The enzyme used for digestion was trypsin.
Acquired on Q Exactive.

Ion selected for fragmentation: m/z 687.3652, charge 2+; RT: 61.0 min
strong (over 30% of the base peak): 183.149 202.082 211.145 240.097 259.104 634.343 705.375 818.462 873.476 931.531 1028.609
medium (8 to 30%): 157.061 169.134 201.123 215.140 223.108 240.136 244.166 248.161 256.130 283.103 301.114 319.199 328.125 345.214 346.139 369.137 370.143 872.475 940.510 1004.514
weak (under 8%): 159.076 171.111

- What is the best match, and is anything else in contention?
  {"SNGSPIIASDLATK": 0.99}

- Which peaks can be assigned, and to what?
  159.076 int(AS), 183.149 int(PI-CO), 202.082 b2, 211.145 int(PI), 248.161 y2, 259.104 b3, 319.199 y3, 328.125 b4-H2O, 346.139 b4, 634.343 y6, 705.375 y7, 818.462 y8, 931.531 y9, 1028.609 y10